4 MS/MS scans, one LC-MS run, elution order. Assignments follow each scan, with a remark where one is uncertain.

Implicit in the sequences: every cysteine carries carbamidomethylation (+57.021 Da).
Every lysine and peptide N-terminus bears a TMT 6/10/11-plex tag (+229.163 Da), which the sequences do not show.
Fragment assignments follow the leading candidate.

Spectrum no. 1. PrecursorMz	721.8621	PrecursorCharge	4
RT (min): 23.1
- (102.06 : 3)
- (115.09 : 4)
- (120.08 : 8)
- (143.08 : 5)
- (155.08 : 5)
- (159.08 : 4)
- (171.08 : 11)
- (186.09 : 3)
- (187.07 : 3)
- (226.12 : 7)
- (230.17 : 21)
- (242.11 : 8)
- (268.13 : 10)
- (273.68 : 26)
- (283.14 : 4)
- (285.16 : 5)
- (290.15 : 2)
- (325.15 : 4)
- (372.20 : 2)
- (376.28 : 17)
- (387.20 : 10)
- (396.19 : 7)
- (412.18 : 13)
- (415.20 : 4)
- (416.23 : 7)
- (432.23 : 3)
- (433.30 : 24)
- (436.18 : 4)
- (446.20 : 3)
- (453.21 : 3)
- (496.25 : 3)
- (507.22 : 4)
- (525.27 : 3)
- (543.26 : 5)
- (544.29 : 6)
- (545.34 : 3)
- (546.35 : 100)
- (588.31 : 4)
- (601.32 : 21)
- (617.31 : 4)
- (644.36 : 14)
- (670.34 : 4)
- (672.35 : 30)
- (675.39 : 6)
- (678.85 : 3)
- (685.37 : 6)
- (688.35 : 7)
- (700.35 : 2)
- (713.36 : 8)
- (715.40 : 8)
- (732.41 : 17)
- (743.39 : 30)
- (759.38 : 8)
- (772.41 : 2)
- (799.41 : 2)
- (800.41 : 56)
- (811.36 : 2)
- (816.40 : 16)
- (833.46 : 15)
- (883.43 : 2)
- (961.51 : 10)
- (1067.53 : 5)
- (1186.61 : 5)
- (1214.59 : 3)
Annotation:
102.06 E immonium
115.09 internal-AA-28
120.08 F immonium
143.08 internal-AA
155.08 internal-GP
159.08 internal-TG
171.08 internal-P(ox)G
186.09 internal-QG
187.07 internal-GE
226.12 internal-AGP
230.17 whole tag
242.11 internal-P(ox)Q
268.13 internal-GPP(ox)
273.68 y3^2
325.15 internal-GPP(ox)G
376.28 y1
412.18 internal-P(ox)GP(ox)Q
415.20 internal-PP(ox)GF
416.23 b2
433.30 y2
446.20 internal-P(ox)GFQ
543.26 internal-PP(ox)GFQ
544.29 b3
546.35 y3
601.32 b4
644.36 a5
672.35 b5
675.39 y4
715.40 a6
732.41 y5
743.39 b6
772.41 a7
800.41 b7
833.46 y6
961.51 y8
1067.53 b10
1186.61 a11
1214.59 b11
Best hit: GEQGAAGPP(ox)GFQGLP(ox)GP(ox)QGATGEP(ox)GK (0.65) / GEQGAAGP(ox)PGFQGLP(ox)GP(ox)QGATGEP(ox)GK (0.05) / something else (0.30)
Localization is not certain.

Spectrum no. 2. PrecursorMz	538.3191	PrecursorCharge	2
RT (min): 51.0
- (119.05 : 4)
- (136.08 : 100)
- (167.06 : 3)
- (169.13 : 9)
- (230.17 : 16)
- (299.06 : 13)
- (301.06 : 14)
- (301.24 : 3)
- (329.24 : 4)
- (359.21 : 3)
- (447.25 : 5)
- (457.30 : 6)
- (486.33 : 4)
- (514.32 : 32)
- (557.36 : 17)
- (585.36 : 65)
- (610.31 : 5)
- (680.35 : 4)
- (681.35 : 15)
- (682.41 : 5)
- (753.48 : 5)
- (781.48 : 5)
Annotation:
136.08 Y immonium
230.17 whole tag
301.24 a1
329.24 b1
457.30 b3
486.33 a4
514.32 b4
557.36 a5
585.36 b5
682.41 b6
753.48 a7
781.48 b7
Best hit: VGAGAPVYL (0.99)
Modifications: only the fixed ones; Precursor error: -3.7 ppm; Backbone bonds with an ion: 6 of 8

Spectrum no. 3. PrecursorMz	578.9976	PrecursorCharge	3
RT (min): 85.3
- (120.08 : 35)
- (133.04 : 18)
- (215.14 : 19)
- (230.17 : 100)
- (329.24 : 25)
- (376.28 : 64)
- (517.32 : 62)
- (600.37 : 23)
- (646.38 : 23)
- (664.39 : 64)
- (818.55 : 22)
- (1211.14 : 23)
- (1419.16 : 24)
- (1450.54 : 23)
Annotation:
120.08 F immonium
230.17 whole tag
329.24 b1
376.28 y1
517.32 b3
600.37 y3
646.38 b4-18
664.39 b4
Best hit: VSTFLEDLSHK selected as M+1 (0.99)
Modifications: only the fixed ones; Backbone bonds with an ion: 5 of 10

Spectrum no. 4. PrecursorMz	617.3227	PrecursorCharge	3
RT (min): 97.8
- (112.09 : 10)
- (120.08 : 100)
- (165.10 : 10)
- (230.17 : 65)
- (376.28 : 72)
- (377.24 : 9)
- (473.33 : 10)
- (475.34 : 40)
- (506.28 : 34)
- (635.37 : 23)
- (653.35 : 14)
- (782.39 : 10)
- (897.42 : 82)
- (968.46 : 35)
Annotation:
120.08 F immonium
230.17 whole tag
376.28 y1
377.24 b1
475.34 y2
506.28 b2
635.37 y3
653.35 b3
782.39 b4
897.42 b5
968.46 b6
Best hit: FEFEDAVFCVK selected as M+1 (0.99)
Modifications: only the fixed ones; Backbone bonds with an ion: 9 of 10

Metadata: Sample source (organism): Danio rerio. Tissue homogenized in urea/thiourea/CHAPS/TEAB; TCEP reduction, iodoacetamide alkylation, overnight trypsin digestion; TMT-6plex labelling and pooling; nanoLC gradient 5–95% acetonitrile, data-dependent acquisition on Q Exactive. Sample conditions: material: testis; time: 21 days exposure. The peptides come from proteins digested with trypsin. The data come from Q Exactive.